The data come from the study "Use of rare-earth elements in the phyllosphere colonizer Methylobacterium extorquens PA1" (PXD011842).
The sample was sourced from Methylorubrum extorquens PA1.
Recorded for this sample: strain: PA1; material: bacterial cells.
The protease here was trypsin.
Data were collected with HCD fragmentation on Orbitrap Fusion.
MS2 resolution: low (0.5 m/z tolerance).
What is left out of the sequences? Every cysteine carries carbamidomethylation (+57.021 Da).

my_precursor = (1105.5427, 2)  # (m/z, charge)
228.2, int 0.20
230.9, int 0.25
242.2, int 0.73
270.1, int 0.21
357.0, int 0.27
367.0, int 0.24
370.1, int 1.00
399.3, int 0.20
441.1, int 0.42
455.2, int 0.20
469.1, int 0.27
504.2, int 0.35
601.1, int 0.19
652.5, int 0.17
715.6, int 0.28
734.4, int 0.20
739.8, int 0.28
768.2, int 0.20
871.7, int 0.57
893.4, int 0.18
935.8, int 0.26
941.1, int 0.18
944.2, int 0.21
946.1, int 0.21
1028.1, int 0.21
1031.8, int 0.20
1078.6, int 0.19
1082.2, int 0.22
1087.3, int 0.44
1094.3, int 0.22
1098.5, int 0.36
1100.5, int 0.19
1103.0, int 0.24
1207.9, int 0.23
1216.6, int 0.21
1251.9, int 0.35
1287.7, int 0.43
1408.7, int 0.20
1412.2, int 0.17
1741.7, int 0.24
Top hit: LQQVPGGAGDPDALLDAMAQDK [0.60]
Peak identities: 242.2 = b2+, 370.1 = b3+, 441.1 = a4+, 469.1 = b4+, 652.5 = a7+, 734.4 = b8-NH3+, 871.7 = y18++, 1287.7 = y12+, 1741.7 = y18+